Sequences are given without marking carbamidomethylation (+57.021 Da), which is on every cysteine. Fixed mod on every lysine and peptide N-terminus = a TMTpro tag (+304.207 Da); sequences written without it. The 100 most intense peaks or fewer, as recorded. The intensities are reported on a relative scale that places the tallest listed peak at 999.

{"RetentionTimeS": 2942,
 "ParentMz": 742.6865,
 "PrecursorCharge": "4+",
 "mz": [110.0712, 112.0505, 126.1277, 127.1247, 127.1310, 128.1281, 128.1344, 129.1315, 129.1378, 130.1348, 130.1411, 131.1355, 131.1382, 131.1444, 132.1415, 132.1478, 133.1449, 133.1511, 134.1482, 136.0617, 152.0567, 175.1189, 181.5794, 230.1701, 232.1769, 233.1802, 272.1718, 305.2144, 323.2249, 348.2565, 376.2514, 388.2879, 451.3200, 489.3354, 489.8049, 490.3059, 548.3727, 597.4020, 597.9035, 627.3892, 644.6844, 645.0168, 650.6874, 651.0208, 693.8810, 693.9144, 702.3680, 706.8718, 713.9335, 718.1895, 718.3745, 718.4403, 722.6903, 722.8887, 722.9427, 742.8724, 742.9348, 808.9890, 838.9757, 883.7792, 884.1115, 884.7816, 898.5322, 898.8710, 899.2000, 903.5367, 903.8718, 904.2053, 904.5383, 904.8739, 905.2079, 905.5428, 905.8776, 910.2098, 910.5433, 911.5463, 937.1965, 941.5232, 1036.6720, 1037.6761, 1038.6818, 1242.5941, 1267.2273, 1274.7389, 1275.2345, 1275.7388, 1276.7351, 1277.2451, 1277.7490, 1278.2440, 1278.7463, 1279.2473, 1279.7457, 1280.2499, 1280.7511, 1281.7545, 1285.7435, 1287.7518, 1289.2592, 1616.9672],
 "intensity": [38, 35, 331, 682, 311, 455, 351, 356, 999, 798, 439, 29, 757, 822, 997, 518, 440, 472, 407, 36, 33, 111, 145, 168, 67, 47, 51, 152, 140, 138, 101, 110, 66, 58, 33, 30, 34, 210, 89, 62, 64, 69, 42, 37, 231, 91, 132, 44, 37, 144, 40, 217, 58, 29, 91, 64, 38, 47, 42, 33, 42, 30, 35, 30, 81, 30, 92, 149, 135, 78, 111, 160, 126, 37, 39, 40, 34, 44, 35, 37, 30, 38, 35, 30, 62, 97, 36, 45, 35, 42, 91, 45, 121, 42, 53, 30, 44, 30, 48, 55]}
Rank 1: AIGSTSKPQES(ph)PKGKR (high)
Modifications: phosphorylation on S11
Theoretical neutral mass: 2966.7060 Da
Explained intensity: 70%
Bonds covered: 5 of 15
From protein: DNA repair protein XRCC1 (XRCC1, P18887)
Protein's organism: Homo sapiens
Fragment annotation:
ion	m/z
tag reporter	126.13
tag reporter	127.12
tag reporter	127.13
tag reporter	128.13
tag reporter	128.13
tag reporter	129.13
tag reporter	129.14
tag reporter	130.13
tag reporter	130.14
tag reporter	131.14
tag reporter	131.14
tag reporter	131.14
tag reporter	132.14
tag reporter	132.15
tag reporter	133.14
tag reporter	133.15
tag reporter	134.15
y1	175.12
tag ion	305.21
a1	348.26
b1	376.25
b2	489.34
y5 2+	597.40
y5 2+ 13C	597.90
b7 2+	627.39
parent-H3PO4 4+	718.19
internal TSKP	718.44
y9-H3PO4 2+	808.99
b11-H3PO4 2+	838.98
y9-H3PO4	1616.97

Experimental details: Origin (species): Homo sapiens. Recorded for this sample: material: cortical organoids. The peptides result from digestion with trypsin. Fragmentation by HCD; spectra measured on Orbitrap Fusion Lumos.